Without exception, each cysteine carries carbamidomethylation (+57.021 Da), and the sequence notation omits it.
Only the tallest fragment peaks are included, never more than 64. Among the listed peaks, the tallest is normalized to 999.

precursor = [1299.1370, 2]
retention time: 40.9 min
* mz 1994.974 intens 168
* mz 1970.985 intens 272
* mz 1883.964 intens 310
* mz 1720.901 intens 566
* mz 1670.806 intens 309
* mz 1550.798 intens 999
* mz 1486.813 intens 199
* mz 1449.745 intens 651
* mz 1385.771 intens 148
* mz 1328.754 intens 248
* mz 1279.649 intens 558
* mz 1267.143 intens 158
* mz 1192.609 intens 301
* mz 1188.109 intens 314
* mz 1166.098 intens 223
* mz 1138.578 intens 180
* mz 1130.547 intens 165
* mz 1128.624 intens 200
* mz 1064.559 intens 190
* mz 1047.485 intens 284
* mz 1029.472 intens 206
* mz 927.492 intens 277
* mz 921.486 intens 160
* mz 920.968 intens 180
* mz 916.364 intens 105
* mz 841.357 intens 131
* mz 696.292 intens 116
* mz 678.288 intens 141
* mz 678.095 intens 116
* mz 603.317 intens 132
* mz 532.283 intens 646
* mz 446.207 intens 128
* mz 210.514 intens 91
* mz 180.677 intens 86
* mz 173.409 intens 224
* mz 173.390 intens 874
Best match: FAGSTYSYGITGLSGAHPLNAPIVGM[+15.9949]
Probability: 0.99
PTMs: oxidation on M26; Molecular formula: C117H177N29O36S; Calculated mass: 2596.2632 Da; Mass error: -1.4 ppm; Backbone bonds with an ion: 13 of 25; Protein match: SCP domain-containing protein (FEAC_26540, A0A0D8FR53); Position in protein: 135-160; Precursor neutral mass: 2596.259 Da; Specificity: one end was not made by the enzyme
Assigned peaks:
446.21 → b5-H2O
532.28 → y5
603.32 → y6
696.29 → b7-H2O
927.49 → y9
1029.47 → b10-H2O
1047.49 → b10
1064.56 → y10
1128.62 → y12-CH4SO
1138.58 → b23++
1188.11 → b24++
1192.61 → y12
1267.14 → p-CH4SO++
1279.65 → y13
1449.75 → y15
1550.80 → y16
1670.81 → b17
1720.90 → y18
1883.96 → y19
1970.99 → y20
1994.97 → b20

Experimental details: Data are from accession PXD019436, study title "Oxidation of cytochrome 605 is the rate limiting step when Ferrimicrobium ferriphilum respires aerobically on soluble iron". Source organism: Ferrimicrobium acidiphilum DSM 19497. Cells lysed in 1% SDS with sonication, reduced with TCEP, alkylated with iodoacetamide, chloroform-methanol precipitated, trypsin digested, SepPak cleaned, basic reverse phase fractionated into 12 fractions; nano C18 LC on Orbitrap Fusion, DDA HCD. Sample details: run type: fraction series; strain: DSM 19497; material: cells; fraction: basic reverse phase fraction 03. Protease used: trypsin. MS instrument: Orbitrap Fusion | fragmentation: HCD.